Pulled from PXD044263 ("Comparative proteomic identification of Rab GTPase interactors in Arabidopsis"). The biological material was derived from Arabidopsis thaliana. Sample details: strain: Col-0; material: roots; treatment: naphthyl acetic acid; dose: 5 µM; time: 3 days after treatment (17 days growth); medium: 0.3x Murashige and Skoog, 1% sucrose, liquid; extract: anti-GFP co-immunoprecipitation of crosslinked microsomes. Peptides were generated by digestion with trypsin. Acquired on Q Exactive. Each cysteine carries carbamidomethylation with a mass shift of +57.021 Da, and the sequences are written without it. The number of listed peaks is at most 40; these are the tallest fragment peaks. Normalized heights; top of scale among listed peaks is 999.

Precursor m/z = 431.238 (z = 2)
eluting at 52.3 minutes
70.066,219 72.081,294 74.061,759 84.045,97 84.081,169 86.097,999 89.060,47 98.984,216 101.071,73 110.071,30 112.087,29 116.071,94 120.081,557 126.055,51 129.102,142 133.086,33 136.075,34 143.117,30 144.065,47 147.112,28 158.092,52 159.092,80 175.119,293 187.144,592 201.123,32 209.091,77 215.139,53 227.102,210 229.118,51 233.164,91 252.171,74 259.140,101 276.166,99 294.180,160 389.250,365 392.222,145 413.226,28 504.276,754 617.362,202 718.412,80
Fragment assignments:
74.061  imm(T)
86.097  imm(L/I)
112.087  imm(R-NH3)
116.071  a1+
144.065  b1+
158.092  y1-NH3+
175.119  y1+
187.144  TL-CO internal
201.123  LD-CO internal
215.139  TL internal
227.102  b2-H2O+
229.118  LD internal
259.140  y2-NH3+
276.166  y2+
389.250  y3+
504.276  y4+
617.362  y5+
718.412  y6+
Top candidate: [Acetyl]-TTLDLTR (confidence 0.99)
Molecular formula: C36H64N10O14
Calculated monoisotopic mass: 860.4603 Da
Intensity explained: 64%
Backbone bonds with an ion: 6 of 6
Order taken from the database: none